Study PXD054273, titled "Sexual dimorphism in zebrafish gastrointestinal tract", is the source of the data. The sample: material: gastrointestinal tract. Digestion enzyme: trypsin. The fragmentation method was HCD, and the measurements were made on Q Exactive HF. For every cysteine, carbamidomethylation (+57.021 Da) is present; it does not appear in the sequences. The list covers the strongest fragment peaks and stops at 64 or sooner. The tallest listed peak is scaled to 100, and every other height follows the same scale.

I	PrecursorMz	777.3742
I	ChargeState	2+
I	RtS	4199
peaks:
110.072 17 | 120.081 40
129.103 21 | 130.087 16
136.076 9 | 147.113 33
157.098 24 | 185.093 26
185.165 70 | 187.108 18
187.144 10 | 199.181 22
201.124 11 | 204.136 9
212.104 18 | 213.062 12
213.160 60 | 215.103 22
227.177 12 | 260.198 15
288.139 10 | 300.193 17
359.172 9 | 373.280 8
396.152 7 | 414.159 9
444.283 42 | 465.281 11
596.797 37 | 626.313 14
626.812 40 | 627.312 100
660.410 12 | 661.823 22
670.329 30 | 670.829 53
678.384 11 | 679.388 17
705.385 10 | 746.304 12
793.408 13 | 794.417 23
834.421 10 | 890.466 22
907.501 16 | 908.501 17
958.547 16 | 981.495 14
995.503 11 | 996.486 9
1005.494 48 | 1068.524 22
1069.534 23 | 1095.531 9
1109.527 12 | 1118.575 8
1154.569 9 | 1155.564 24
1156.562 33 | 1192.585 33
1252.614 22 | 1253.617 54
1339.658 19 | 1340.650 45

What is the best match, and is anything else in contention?
1. DVFPNFEADTTIGK | 99%

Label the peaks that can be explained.
120.081 = Imm-F | 129.103 = y1-H2O | 130.087 = y1-NH3 | 147.113 = y1 | 187.108 = a2 | 204.136 = y2 | 215.103 = b2 | 300.193 = y3-NH3 | 359.172 = internal FPN | 596.797 = y11^2 | 661.823 = y12-NH3^2 | 670.329 = y12^2 | 705.385 = y7 | 834.421 = y8 | 981.495 = y9 | 1095.531 = y10 | 1192.585 = y11 | 1339.658 = y12

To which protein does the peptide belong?
Peroxiredoxin-6 (prdx6, Q6PBK9), residues 8 to 21.

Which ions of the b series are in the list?
b2.

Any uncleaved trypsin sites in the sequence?
No missed cleavages.